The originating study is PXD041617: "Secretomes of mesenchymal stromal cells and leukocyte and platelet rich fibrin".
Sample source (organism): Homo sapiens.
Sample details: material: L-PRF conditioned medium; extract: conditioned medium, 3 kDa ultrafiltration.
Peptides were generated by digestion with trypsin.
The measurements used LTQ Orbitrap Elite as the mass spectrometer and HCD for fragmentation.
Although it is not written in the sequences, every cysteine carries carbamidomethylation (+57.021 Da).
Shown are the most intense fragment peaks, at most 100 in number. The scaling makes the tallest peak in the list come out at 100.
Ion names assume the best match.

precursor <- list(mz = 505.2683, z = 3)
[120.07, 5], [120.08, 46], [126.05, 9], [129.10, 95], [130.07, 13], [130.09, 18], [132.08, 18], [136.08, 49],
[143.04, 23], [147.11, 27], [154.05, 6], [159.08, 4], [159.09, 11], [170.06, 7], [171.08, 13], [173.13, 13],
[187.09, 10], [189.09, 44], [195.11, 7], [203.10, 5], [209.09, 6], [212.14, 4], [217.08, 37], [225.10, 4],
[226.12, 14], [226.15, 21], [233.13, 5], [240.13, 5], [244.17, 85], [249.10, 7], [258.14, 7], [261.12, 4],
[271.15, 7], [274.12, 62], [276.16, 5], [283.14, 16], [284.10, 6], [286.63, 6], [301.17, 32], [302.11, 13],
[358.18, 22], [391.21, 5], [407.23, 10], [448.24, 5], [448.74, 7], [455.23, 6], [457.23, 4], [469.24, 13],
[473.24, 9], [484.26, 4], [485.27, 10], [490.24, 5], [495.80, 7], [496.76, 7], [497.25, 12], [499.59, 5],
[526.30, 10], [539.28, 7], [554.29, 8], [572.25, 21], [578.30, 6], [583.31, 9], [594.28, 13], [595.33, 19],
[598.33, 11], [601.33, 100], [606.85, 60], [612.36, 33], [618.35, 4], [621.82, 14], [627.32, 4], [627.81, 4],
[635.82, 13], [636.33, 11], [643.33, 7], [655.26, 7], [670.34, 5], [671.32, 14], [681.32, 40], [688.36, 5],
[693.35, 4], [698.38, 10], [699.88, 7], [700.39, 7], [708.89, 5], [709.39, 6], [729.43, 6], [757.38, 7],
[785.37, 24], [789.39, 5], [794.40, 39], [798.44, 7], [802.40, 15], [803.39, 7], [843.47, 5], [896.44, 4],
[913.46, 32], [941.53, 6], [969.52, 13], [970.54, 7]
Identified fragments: 147.11 [y1 +K]; 244.17 [y2 +P]; 407.23 [y3 +Y]; 601.33 [y5 +PP]; 301.17 [y5^2]; 729.43 [y6 +K]; 843.47 [y7 +N]; 606.85 [y10^2 +NRV]; 699.88 [y11^2 +W]; 302.11 [b2 +DW]; 572.25 [b4 +NR]; 286.63 [b4^2]; 671.32 [b5 +V]; 785.37 [b6 +N]; 913.46 [b7 +K]; 457.23 [b7^2]; 554.29 [b9^2 +PP]; 635.82 [b10^2 +Y]; 129.10 [y1-18]; 130.09 [y1-17]; 226.15 [y2-18]; 598.33 [y10-17^2]; 284.10 [b2-18]; 896.44 [b7-17]; 496.76 [b8-18^2]; 497.25 [b8-17^2]; 627.32 [b10-17^2]; 274.12 [a2]; 643.33 [a5]; 757.38 [a6]; 499.59 [precursor-17^3]; 195.11 [internal PP]; 233.13 [internal PY-28]; 261.12 [internal PY]; 271.15 [internal NR]; 358.18 [internal PPY]; 484.26 [internal NRVN]; 136.08 [immonium Y]; 159.09 [immonium W]; 700.39 [y11^2 M+1]
Potential peptides:
- DWNRVNKPPYPK 0.99
Mods: none | Monoisotopic mass: 1512.7837 Da | Error: -0.4 ppm | Matched intensity: 55% | Backbone bonds with an ion: 9 of 11 | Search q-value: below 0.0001 | From protein: Plastin-2 (LCP1, P13796) | Residues: 438-449 | Protein's organism: Homo sapiens | Measured neutral mass: 1512.783 Da | Stretches of unproven order: N3-R4